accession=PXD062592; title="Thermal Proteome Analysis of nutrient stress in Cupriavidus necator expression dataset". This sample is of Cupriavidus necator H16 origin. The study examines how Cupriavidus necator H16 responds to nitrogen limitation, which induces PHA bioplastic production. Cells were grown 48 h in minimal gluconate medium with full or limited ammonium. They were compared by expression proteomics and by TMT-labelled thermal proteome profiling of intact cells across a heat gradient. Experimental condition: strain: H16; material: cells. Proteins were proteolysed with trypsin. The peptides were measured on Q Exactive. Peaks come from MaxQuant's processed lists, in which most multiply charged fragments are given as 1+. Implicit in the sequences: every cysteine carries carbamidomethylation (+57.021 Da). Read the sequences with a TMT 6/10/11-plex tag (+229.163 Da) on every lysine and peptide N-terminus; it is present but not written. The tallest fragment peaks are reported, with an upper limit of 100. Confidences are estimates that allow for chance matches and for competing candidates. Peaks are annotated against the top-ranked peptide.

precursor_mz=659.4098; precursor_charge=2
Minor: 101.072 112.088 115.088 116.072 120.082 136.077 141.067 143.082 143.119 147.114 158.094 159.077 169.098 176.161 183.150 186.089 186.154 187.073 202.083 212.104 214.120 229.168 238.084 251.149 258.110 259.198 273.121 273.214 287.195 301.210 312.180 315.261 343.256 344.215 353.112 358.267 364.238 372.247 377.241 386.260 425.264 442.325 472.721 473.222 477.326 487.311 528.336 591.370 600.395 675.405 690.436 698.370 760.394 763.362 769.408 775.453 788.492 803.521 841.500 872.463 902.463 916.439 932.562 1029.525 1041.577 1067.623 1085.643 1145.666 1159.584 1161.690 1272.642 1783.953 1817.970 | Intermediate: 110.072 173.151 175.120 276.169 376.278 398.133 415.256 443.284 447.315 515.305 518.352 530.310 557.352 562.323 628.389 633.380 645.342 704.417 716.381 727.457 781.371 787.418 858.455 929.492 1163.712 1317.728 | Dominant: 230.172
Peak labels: 376.278 is y1 +K, 477.326 is y2 +T, 591.370 is y3 +N, 690.436 is y4 +V, 803.521 is y5 +I, 932.562 is y6 +E, 287.195 is b1 +G, 386.260 is b2 +V, 515.305 is b3 +E, 628.389 is b4 +I, 727.457 is b5 +V, 841.500 is b6 +N, 259.198 is a1, 358.267 is a2, 487.311 is a3, 600.395 is a4, 230.172 is cleaved tag
First choice: GVEIVNTK
Assignment confidence: 0.90
Mods: only the fixed ones
Monoisotopic mass: 1316.8069 Da
Error: -1.4 ppm
Bonds covered: 7 of 7
Species: Cupriavidus necator
Observed mass: 1316.805 Da
Cleavage: one end was not made by the enzyme
Order not shown by the fragments: none